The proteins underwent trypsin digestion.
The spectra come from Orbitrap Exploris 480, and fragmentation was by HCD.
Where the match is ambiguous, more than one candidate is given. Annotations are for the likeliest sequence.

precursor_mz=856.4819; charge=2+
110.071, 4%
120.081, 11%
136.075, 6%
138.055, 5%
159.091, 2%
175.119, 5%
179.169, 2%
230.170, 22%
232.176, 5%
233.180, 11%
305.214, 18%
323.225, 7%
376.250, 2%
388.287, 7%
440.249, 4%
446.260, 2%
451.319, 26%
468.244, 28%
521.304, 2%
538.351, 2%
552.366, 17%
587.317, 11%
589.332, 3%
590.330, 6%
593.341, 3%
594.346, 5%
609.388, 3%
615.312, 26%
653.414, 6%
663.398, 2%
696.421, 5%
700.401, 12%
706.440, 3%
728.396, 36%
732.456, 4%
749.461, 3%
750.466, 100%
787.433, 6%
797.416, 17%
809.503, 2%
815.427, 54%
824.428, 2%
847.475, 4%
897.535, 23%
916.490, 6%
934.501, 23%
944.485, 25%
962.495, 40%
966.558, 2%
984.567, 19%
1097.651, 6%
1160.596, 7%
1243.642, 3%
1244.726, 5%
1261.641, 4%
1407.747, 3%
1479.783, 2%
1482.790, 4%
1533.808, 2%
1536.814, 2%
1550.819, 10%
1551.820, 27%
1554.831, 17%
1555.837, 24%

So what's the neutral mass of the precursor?
M = (m/z − 1.00728) × 2 = 1710.949 Da.

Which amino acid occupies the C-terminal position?
It is lysine (K).

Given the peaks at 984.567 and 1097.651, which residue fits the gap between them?
With a residue mass of 113.084, leucine or isoleucine (L/I) matches the gap of 113.084.

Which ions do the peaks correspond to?
m/z 451.319: y1 +K(tmtpro)
m/z 552.366: y2 +T
m/z 653.414: y3 +T
m/z 750.466: y4 +P
m/z 897.535: y5 +F
m/z 984.567: y6 +S
m/z 1097.651: y7 +L
m/z 1244.726: y8 +F
m/z 468.244: b1 +(tmtpro)-M(diox)
m/z 615.312: b2 +F
m/z 728.396: b3 +L
m/z 815.427: b4 +S
m/z 962.495: b5 +F
m/z 1160.596: b7 +PT
m/z 1261.641: b8 +T
m/z 732.456: y4-H2O
m/z 966.558: y6-H2O
m/z 797.416: b4-H2O
m/z 944.485: b5-H2O
m/z 1243.642: b8-H2O
m/z 440.249: a1
m/z 587.317: a2
m/z 700.401: a3
m/z 787.433: a4
m/z 934.501: a5
m/z 847.475: precursor-H2O++
m/z 120.081: imm(F)
m/z 305.214: intact tag

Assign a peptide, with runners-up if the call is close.
  (tmtpro)-M(diox)FLSFPTTK(tmtpro) - high, 90%

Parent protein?
Hemoglobin subunit alpha (HBA1, P69905), residues 33 to 41; the same sequence is also encoded elsewhere (other genes: 1).